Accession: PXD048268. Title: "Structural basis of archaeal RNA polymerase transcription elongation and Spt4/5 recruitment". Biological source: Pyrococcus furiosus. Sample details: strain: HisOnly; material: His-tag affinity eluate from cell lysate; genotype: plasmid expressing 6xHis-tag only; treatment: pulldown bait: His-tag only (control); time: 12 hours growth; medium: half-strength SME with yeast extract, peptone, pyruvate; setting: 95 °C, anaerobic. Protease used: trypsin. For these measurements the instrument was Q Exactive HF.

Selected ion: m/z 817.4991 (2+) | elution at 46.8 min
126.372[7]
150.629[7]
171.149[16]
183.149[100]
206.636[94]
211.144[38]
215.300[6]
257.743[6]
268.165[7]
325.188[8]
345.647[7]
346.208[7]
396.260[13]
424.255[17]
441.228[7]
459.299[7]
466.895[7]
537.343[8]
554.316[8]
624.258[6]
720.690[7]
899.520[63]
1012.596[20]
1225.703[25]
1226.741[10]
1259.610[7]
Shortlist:
#1 VVPIGGVLPETLIAQK	fairly confident, 90%
PTMs: none
Molecular formula: C76H132N18O21
Explained intensity: 37%
Backbone bonds with an ion: 5 of 15
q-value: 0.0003
Protein: Lysyl aminopeptidase (PF1861, Q8TZW4)
Location: 82-97
Species: Pyrococcus furiosus
Peak identities: 346.208 (y3 +AQK), 459.299 (y4 +I), 899.520 (y8), 1012.596 (y9 +L), 1225.703 (y12 +GGV), 171.149 (a2), 268.165 (int. PIG), 325.188 (int. PIGG), 424.255 (int. PIGGV), 537.343 (int. PIGGVL), 554.316 (int. PETLI)